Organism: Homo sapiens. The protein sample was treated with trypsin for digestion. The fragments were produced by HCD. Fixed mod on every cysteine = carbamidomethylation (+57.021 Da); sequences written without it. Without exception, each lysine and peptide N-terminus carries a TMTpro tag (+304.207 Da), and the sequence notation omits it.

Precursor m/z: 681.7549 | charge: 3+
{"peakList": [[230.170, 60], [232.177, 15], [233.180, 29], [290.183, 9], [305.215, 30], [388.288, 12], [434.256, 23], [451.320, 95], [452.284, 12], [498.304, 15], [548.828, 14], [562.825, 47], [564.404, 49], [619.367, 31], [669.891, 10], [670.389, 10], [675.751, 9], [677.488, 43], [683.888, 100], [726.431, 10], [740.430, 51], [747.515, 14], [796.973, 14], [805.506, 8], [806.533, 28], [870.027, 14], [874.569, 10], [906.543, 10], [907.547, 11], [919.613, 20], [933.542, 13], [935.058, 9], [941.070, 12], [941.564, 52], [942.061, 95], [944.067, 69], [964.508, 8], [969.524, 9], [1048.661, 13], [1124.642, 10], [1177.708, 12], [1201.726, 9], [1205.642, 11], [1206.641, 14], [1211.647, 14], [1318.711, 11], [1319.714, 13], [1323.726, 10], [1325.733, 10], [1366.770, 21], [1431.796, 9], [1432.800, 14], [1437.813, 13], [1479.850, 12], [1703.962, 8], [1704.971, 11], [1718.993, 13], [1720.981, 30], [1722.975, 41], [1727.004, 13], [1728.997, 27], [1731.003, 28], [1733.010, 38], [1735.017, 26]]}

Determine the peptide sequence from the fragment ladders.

The neutral mass calculated from the precursor m/z 681.7549 and charge 3+ is 2042.243 Da.

With water plus a proton (19.018) as the starting point, the y ladder from the C-terminus reads:
y1 451.320: +432.302 = K(+304.21)
y2 564.404: +113.084 = L/I
y3 677.488: +113.084 = L/I
y4 806.533: +129.045 = E
y5 919.613: +113.080 = L/I
y6 1048.661: +129.048 = E
y7 1177.708: +129.047 = E
Taking the last y ion from MH+ leaves 865.54 = a gap (could be E + K(+304.21), after taking off the terminal +304.21, in either order)

b ions read from the N-terminal end; the starting point is a proton (1.007):
b1 434.256: +433.249 = E with the terminal +304.21
b? 1124.642: +690.386 = unidentified residues
b? 1366.770: +242.128 = a gap (could be E + L/I, in either order)
b? 1479.850: +113.080 = L/I
Gap between the last b ion and the whole peptide (MH+, less water): 545.39 = a gap (could be K(+304.21) + L/I, in either order)

Joining the ladders at b 434.256 and y 1177.708: 432.29 = K(+304.21)

Calculated mass 2042.244 Da; matched peptide EKEELELLK. The ladders do not distinguish L from I.

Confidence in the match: secure, 99%
Peak annotations:
b6++ 683.888
y1 451.320
b7++ 740.430
y2 564.404
b4++ 562.825
y3 677.488
b5++ 619.367
tag ion 305.215
y4 806.533
b1 434.256
b6 1366.770
y5 919.613
b3++ 498.304
b8++ 796.973
y6 1048.661
b7 1479.850
y7 1177.708
b4 1124.642
p-H2O+++ 675.751
y8++ 805.506